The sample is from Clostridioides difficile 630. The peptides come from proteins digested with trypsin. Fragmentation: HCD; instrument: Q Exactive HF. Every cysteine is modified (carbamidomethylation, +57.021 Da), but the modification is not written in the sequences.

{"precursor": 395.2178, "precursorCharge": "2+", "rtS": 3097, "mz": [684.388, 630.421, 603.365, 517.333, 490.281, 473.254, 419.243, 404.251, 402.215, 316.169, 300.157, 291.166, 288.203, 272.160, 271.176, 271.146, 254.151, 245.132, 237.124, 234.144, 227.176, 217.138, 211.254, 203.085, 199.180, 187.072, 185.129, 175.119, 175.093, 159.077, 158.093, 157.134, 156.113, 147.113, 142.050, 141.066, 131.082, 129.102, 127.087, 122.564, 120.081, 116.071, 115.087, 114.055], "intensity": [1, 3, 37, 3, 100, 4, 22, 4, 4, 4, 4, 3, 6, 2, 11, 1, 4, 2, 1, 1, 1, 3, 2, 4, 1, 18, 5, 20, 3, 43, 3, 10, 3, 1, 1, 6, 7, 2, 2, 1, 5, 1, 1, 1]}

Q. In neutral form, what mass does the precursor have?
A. First m/z − 1.00728, then × 2: 788.421 Da.

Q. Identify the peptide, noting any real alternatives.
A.
#1 DAIAMLR, 0.99

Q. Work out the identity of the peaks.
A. y1 175.12; y2 288.20; y3 419.24; y4 490.28; y5 603.37; b2 187.07; b3 300.16; y1-NH3 158.09; y2-NH3 271.18; y3-NH3 402.22; y4-NH3 473.25; a2 159.08; a3 272.16; int. AI-CO 157.13; int. AI 185.13; int. AM 203.09; int. ML-CO 217.14; int. ML 245.13; int. IAM 316.17